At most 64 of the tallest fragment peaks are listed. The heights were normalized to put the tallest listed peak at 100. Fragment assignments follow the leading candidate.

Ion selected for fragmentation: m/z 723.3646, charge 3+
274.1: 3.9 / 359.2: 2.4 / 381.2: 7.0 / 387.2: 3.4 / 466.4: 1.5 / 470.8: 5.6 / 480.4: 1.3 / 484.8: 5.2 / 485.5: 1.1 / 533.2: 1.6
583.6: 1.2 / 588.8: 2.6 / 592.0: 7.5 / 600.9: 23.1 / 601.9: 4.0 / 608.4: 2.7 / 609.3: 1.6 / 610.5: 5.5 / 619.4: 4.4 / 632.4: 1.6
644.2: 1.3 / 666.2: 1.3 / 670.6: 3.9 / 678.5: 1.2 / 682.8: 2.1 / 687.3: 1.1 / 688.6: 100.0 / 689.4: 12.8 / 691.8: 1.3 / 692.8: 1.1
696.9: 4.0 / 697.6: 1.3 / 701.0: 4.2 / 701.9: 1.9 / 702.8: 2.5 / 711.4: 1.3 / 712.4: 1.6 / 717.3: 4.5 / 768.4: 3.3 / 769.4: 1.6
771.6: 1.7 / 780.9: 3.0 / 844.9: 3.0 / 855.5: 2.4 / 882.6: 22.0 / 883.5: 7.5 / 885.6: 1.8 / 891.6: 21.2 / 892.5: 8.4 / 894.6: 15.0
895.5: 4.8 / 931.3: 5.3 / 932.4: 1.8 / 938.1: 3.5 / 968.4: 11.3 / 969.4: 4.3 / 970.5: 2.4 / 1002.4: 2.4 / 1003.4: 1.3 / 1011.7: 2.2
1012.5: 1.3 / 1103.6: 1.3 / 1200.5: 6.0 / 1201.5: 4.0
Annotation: b3 at 274.1; a4 at 359.2; y3 at 381.2; b4 at 387.2; b9++ at 484.8; y11++ at 600.9; y6 at 608.4; b12++ at 619.4; b13++ at 701.0; y7 at 768.4; y7 M+1 at 769.4; b14++ at 780.9; b16++ at 844.9; b8 at 855.5; y16-H2O++ at 882.6; y16++ at 891.6; b17++ at 894.6; y8 at 931.3; y8 M+1 at 932.4; b18++ at 938.1; b9 at 968.4; b9 M+1 at 969.4; y9 at 1002.4; y9 M+1 at 1003.4; y11 at 1200.5; y11 M+1 at 1201.5
Sequence: TGDIPQDKIPTAYC(+57.02)GAVSFK
Assignment confidence: 0.99
Modified residues: carbamidomethylation on C14
Monoisotopic mass: 2167.0620 Da
Precursor error: +4.6 ppm
Matched intensity: 44%
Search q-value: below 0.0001

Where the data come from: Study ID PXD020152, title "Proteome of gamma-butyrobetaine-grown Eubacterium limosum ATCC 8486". The analysed material came from Eubacterium limosum. Recorded for this sample: strain: ATCC 8486; genome: CP019962.1; material: cells; treatment: gamma-butyrobetaine as growth substrate; dose: 50 mM; medium: defined anaerobic low salt medium. Proteins were proteolysed with trypsin. The instrument was Orbitrap Fusion. Fragments were measured at unit resolution, so match them within 0.5 m/z.